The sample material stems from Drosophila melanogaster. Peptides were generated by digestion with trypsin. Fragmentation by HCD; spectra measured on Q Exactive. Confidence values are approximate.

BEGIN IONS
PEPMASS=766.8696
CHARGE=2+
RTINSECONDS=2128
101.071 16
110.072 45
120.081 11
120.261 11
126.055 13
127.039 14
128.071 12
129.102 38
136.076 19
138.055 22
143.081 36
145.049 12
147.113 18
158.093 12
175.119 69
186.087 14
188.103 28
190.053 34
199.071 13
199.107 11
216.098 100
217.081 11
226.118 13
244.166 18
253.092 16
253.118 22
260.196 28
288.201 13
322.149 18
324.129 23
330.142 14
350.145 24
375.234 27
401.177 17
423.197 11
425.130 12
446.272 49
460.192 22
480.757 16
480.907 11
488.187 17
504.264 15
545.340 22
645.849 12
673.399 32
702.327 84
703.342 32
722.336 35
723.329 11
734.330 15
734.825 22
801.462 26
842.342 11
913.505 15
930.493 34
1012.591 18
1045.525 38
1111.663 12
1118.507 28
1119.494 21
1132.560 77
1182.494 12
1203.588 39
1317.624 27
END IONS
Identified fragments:
m/z 175.119: y1 +R
m/z 288.201: y2 +L
m/z 375.234: y3 +S
m/z 446.272: y4 +A
m/z 545.340: y5 +V
m/z 673.399: y6 +Q
m/z 801.462: y7 +Q
m/z 930.493: y8 +E
m/z 1045.525: y9 +D
m/z 1132.560: y10 +S
m/z 1203.588: y11 +A
m/z 1317.624: y12 +N
m/z 216.098: b2 +NT
m/z 330.142: b3 +N
m/z 401.177: b4 +A
m/z 158.093: y1-NH3
m/z 199.071: b2-NH3
m/z 188.103: a2
m/z 186.087: int(NA)
m/z 101.071: imm Q
First choice: NTNASDEQQVASLR
How sure: 99%
Calculated monoisotopic mass: 1531.7227 Da
Explained intensity: 42%
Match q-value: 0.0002
Source protein: RNA-binding protein 4F (Rnp4F, Q9W4D2)
Protein's organism: Drosophila melanogaster
Precursor neutral mass: 1531.725 Da